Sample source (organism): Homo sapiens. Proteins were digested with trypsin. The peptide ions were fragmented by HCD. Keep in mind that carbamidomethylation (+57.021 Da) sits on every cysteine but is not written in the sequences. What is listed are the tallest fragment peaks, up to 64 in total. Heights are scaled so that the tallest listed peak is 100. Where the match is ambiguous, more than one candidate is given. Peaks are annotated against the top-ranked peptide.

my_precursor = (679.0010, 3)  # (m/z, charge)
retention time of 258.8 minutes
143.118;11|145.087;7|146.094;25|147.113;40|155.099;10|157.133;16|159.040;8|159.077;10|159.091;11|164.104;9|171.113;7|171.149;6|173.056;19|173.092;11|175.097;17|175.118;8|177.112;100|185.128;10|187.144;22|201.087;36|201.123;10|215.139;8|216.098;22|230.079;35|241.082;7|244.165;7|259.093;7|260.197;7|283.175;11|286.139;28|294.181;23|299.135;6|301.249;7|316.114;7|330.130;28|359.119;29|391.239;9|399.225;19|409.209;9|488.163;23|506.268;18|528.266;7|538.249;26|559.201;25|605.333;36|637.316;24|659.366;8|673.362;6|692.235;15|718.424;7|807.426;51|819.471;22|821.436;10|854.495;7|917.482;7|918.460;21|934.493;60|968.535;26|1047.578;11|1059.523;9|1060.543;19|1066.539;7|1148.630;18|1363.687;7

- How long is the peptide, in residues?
  The peptide is 18 residues long.

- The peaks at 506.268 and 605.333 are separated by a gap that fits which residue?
  The peaks are 99.065 apart, matching valine (V) with residue mass 99.068.

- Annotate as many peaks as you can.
  y1 +K 147.113, y2 +I 260.197, y3 +M 391.239, y4 +D 506.268, y5 +V 605.333, y6 +I 718.424, y7 +T 819.471, y8 +D 934.493, y9 +I 1047.578, y10 +T 1148.630, b1 +(+43.01)-D 159.040, b2 +A 230.079, b3 +E 359.119, b4 +E 488.163, b5 +A 559.201, y12-H2O²⁺ 673.362, internal AEE 330.130

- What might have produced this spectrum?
  1. (+43.01)-DAEEAISQTIDTIVDMIK - 0.99

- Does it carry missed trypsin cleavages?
  No site was missed.

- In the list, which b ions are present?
  b1, b2, b3, b4 and b5.

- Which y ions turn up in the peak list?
  y1, y2, y3, y4, y5, y6, y7, y8, y9 and y10.